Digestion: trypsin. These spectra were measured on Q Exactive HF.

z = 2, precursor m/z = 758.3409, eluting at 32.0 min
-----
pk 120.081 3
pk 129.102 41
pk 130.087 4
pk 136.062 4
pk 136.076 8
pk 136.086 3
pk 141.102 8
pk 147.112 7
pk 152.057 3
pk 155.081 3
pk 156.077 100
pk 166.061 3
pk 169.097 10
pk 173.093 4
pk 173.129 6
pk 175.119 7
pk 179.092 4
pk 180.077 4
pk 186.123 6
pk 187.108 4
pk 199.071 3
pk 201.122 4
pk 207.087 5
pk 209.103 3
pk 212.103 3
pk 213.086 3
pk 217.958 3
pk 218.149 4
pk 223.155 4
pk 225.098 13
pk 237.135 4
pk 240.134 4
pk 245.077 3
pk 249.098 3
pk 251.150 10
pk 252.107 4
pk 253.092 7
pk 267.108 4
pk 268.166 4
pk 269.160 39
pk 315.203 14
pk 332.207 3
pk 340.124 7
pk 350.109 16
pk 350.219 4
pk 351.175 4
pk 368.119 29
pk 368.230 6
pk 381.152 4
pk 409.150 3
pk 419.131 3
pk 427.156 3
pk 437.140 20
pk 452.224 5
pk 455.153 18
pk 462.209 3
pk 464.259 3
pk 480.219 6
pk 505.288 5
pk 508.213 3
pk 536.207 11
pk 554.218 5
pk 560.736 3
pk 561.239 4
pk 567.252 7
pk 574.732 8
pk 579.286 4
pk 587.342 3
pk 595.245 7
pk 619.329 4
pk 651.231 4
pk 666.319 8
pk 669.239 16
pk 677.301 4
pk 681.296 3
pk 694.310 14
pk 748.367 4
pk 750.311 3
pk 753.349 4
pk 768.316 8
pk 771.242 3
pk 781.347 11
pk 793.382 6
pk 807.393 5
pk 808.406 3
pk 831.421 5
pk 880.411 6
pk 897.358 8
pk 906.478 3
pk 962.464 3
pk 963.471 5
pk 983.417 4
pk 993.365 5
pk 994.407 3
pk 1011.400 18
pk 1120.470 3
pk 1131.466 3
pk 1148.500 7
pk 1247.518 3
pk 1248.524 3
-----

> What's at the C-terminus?
Histidine [H].

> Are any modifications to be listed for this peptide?
Negative.

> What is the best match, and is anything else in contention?
1. DDHSVDVENHVIH, fairly high

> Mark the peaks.
| m/z | ion |
|---|---|
| 156.077 | y1 |
| 269.160 | y2 |
| 368.230 | y3 |
| 505.288 | y4 |
| 619.329 | y5 |
| 748.367 | y6 |
| 962.464 | y8 |
| 368.119 | b3 |
| 455.153 | b4 |
| 554.218 | b5 |
| 669.239 | b6 |
| 768.316 | b7 |
| 897.358 | b8 |
| 1011.400 | b9 |
| 574.732 | b10^2 |
| 1247.518 | b11 |
| 251.150 | y2-H2O |
| 350.219 | y3-H2O |
| 350.109 | b3-H2O |
| 437.140 | b4-H2O |
| 536.207 | b5-H2O |
| 651.231 | b6-H2O |
| 750.311 | b7-H2O |
| 340.124 | a3 |
| 427.156 | a4 |
| 169.097 | SV-H2O internal |
| 187.108 | SV internal |
| 207.087 | HS-H2O internal |
| 225.098 | HS internal |
| 237.135 | HV internal |
| 252.107 | NH internal |
| 253.092 | DH internal |
| 351.175 | NHV internal |
| 381.152 | ENH internal |
| 464.259 | NHVI internal |
| 480.219 | VENH internal |
| 1248.524 | b11 iso1 |

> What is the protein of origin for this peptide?
Cell surface glycoprotein 1 (ALT_5444, A0AAN4TBB7, Aspergillus lentulus), residues 319 to 331 (shared; other genes: 2).

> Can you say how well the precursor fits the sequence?
The m/z should be 758.3448 in theory, so the error is -5.1 ppm.

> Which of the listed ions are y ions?
y1, y2, y3, y4, y5, y6 and y8.